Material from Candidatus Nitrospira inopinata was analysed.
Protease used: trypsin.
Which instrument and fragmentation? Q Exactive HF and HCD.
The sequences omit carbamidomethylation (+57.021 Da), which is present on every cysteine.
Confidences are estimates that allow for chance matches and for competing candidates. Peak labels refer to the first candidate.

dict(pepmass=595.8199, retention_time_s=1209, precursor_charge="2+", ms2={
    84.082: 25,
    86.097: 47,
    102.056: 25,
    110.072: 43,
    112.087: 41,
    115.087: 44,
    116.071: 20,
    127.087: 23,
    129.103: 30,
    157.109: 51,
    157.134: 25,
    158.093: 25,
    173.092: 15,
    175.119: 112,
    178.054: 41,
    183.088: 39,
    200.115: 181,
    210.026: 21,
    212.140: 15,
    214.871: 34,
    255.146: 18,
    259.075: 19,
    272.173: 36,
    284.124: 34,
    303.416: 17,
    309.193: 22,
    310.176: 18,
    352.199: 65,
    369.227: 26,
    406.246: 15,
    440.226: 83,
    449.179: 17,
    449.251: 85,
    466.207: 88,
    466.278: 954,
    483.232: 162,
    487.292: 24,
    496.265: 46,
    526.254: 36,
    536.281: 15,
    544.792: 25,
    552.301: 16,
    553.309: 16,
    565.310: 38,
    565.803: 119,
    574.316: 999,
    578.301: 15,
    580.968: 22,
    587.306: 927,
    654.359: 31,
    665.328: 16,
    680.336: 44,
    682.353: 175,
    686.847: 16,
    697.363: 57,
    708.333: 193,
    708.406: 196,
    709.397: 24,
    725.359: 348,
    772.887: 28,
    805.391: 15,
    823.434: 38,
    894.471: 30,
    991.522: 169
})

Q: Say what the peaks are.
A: y1 +R (175.119), y2 +P (272.173), y3 +P (369.227), y4 +P (466.278), y6 +LE (708.406), y7 +D (823.434), y8 +A (894.471), y9 +P (991.522), y9^2 (496.265), b1 +[Carbamyl]-R (200.115), b4 +PAD (483.232), b6 +LE (725.359), y1-H2O (157.109), y1-NH3 (158.093), y2-NH3 (255.146), y3-NH3 (352.199), y4-NH3 (449.251), b4-NH3 (466.207), b5-H2O (578.301), b6-NH3 (708.333), b7-NH3 (805.391), a6 (697.363), prec-NH3^2 (587.306), internal-PAD (284.124), internal-PADLE (526.254), imm L/I (86.097), imm E (102.056), imm R-NH3 (112.087)

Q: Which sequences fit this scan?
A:
1. [Carbamyl]-RPADLEPPPR | 0.85